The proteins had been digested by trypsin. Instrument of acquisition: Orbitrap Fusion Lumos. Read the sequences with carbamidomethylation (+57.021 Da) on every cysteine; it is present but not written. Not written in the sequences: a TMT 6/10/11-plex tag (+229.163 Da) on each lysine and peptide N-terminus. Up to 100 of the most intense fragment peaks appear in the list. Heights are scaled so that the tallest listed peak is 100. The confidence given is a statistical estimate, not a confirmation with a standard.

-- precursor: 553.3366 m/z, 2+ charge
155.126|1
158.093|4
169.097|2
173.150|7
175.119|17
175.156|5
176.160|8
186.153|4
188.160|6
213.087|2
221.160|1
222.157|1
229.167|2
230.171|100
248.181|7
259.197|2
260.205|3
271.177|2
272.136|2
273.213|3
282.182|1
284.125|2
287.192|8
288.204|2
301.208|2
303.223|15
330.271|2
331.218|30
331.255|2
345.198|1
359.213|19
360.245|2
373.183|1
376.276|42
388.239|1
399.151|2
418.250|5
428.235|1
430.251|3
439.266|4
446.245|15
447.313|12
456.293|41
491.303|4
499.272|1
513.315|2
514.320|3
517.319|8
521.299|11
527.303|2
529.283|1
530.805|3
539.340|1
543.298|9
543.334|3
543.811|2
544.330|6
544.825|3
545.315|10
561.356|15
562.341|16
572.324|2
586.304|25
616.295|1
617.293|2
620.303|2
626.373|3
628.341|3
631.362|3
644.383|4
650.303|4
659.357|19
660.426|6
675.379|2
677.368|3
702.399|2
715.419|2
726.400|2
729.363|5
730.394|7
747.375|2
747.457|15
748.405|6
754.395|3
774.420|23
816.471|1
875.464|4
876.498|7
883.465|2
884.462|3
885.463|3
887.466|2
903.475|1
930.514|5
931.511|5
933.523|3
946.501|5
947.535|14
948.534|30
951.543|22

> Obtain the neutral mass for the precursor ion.
1104.659 Da = 2 × (m/z − 1.00728).

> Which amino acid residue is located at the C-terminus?
That is lysine (K).

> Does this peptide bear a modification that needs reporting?
No, none to report.

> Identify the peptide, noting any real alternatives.
EAAASAK
P(correct): 0.85
Other possibilities: none

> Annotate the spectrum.
230.171 (cleaved tag) | 331.218 (a1) | 359.213 (b1) | 376.276 (y1) | 430.251 (b2) | 447.313 (y2) | 517.319 (y3-NH3) | 544.330 (parent-H2O++) | 544.825 (parent-NH3++) | 572.324 (b4) | 631.362 (a5) | 659.357 (b5) | 702.399 (a6) | 730.394 (b6) | 747.457 (y6)

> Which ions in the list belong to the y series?
y1, y2 and y6.

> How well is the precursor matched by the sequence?
From the calculated m/z, 553.3345, an error of +3.8 ppm follows.

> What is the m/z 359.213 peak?
At m/z 359.213 the ion is b1, which denotes the first residue (E), charge 1+.

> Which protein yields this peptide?
Coiled-coil and C2 domain-containing protein 1B (Cc2d1b, Q8BRN9), residues 178 to 184.